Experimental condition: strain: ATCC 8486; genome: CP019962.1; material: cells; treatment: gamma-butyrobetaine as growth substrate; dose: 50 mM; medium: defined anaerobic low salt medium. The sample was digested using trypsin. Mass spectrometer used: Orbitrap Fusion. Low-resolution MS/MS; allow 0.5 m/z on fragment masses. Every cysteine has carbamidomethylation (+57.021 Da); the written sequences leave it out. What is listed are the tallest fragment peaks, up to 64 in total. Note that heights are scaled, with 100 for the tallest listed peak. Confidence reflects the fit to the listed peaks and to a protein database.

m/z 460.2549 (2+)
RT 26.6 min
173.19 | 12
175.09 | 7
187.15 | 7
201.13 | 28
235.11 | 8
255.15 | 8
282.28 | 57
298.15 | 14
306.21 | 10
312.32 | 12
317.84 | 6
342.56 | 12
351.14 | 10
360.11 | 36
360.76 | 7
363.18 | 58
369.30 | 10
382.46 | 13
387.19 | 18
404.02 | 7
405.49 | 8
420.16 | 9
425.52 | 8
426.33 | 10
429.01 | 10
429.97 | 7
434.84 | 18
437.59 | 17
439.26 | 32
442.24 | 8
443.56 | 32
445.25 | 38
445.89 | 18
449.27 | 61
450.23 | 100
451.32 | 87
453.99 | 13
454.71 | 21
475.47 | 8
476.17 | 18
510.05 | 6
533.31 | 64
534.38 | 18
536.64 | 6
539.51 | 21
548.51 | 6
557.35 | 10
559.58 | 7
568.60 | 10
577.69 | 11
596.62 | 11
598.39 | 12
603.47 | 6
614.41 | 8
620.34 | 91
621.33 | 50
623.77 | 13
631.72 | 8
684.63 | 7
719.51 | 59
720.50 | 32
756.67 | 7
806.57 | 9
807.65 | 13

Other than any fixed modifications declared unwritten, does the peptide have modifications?
No, there is none to report.

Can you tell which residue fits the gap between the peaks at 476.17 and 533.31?
A difference of 57.14 is observed; it matches glycine (G), residue mass 57.02.

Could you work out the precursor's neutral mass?
918.495 Da = 2 × (m/z − 1.00728).

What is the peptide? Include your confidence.
LSVSGIGMR
Est. probability: 0.99

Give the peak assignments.
y1 +R at 175.09; y2 +M at 306.21; y3 +G at 363.18; y4 +I at 476.17; y5 +G at 533.31; y6 +S at 620.34; y7 +V at 719.51; y7^2 at 360.11; y8 +S at 806.57; b2 +LS at 201.13; b4 +VS at 387.19; b6 +GI at 557.35; b7 +G at 614.41; b3-18 at 282.28; b4-18 at 369.30; b5-18 at 426.33; a2 at 173.19; y5+i at 534.38; y7+i at 720.50